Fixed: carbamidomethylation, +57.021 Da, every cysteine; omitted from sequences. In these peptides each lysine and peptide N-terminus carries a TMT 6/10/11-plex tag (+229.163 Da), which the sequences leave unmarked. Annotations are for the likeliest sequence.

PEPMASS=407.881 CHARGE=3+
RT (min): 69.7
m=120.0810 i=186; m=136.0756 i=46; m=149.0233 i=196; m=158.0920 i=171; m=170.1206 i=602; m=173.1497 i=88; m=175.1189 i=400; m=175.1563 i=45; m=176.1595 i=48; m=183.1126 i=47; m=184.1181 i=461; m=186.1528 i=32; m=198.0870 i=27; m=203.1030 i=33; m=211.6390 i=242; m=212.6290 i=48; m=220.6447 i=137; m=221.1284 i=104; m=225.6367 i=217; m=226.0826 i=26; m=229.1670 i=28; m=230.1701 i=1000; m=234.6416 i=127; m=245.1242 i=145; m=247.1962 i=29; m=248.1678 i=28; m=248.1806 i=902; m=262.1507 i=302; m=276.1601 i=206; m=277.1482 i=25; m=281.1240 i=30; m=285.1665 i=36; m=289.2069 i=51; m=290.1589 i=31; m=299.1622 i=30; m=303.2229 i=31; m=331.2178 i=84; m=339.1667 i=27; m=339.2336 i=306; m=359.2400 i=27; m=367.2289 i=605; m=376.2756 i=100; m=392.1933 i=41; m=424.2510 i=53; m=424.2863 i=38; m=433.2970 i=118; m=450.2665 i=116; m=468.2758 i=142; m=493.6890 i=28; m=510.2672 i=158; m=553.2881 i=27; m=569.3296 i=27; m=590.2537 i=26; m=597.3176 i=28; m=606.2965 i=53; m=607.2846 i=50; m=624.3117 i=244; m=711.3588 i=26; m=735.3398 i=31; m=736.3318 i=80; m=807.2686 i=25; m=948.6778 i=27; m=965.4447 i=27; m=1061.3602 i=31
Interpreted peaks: 175.1189 is y1+ +R, 262.1507 is y2+ +S, 510.2672 is y4+ +TF, 624.3117 is y5+ +N, 367.2289 is b1+ +H, 184.1181 is b1++, 468.2758 is b2+ +T, 234.6416 is b2++, 597.3176 is b3+ +E, 299.1622 is b3++, 711.3588 is b4+ +N, 158.0920 is y1-NH3+, 245.1242 is y2-NH3+, 392.1933 is y3-NH3+, 606.2965 is y5-H2O+, 607.2846 is y5-NH3+, 735.3398 is y6-H2O+, 736.3318 is y6-NH3+, 450.2665 is b2-H2O+, 225.6367 is b2-H2O++, 290.1589 is b3-H2O++, 339.2336 is a1+, 569.3296 is a3+, 120.0810 is immonium F, 230.1701 is intact tag
Peptide call: HTENTFSR picked at isotope +1
Match probability: 80%
Also possible: HEEEHRR (15%)

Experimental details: Sample: Homo sapiens. Protease used: trypsin. How were the spectra acquired? On Q Exactive, using HCD.